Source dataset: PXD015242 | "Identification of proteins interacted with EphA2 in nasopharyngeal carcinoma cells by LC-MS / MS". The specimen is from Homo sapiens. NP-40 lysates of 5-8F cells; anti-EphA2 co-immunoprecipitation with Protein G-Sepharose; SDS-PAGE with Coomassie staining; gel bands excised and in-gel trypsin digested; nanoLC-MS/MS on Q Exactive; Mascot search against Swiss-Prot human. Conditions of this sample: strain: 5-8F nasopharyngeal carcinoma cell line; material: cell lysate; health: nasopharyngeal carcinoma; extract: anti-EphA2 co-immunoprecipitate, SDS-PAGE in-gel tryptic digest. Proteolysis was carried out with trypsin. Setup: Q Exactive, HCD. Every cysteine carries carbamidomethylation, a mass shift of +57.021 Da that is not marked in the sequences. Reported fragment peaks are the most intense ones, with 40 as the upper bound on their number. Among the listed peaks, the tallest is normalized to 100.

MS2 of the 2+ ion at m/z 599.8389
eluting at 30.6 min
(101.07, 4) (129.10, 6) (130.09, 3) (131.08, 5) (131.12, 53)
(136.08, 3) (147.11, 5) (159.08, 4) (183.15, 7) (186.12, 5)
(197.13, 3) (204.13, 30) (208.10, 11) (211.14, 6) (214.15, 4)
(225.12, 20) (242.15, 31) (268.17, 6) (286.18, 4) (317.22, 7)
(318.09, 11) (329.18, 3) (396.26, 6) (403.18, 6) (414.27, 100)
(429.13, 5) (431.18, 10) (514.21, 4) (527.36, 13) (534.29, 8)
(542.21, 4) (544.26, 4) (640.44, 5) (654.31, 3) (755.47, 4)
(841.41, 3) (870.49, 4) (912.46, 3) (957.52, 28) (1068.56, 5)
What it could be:
* LQSDDILPLGK, probability 0.99
Mods: none
Calculated monoisotopic mass: 1197.6605 Da
Precursor mass error: +2.3 ppm
Explained intensity: 76%
Cleavages seen: 9 of 10
Taxon: Homo sapiens
Measured neutral mass: 1197.663 Da
Order not shown by the fragments: L1-Q2
Peak annotations:
m/z 147.11: y1
m/z 204.13: y2
m/z 317.22: y3
m/z 414.27: y4
m/z 527.36: y5
m/z 640.44: y6
m/z 755.47: y7
m/z 870.49: y8
m/z 957.52: y9
m/z 242.15: b2
m/z 329.18: b3
m/z 129.10: y1-18
m/z 130.09: y1-17
m/z 186.12: y2-18
m/z 396.26: y4-18
m/z 1068.56: y10-17
m/z 534.29: y10-18^2
m/z 225.12: b2-17
m/z 542.21: b5-17
m/z 654.31: b6-18
m/z 214.15: a2
m/z 183.15: int(LP-28)
m/z 211.14: int(LP)
m/z 268.17: int(PLG)
m/z 318.09: int(SDD)
m/z 431.18: int(SDDI)
m/z 101.07: imm(Q)